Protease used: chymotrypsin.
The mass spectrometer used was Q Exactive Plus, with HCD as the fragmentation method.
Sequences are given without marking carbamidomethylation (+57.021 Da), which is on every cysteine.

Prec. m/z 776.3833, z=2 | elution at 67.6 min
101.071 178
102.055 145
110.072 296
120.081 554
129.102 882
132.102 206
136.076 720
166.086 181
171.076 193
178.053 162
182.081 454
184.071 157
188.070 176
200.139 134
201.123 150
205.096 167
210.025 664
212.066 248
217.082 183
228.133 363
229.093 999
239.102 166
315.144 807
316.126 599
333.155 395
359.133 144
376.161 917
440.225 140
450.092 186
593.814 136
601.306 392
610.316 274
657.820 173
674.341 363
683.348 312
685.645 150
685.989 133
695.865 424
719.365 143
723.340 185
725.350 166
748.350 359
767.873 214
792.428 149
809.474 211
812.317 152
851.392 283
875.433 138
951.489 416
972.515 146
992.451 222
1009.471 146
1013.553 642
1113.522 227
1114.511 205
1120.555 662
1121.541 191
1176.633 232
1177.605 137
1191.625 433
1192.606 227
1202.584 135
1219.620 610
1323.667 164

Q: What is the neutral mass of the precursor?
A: 1550.752 Da. Working: subtract the proton mass 1.00728 from the m/z, then multiply by 2.

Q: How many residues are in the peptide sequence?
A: Length: 12 residues.

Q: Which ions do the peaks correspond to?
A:
101.071,Q immonium
102.055,E immonium
120.081,F immonium
136.076,Y immonium
200.139,internal AK
205.096,y1
212.066,b2-NH3
228.133,internal VQ
229.093,b2
315.144,y2-H2O
316.126,y2-NH3
333.155,y2
359.133,b3-NH3
376.161,b3
601.306,b10-H2O 2+
610.316,b10 2+
674.341,b11 2+
719.365,y11 2+
767.873,p-NH3 2+
992.451,b8
1013.553,y8
1120.555,b9
1191.625,a10
1202.584,b10-NH3
1219.620,b10
1323.667,y10

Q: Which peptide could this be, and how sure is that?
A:
1) NNFYPREAKVQW	0.90

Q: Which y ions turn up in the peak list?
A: y1, y2, y8, y10 and y11.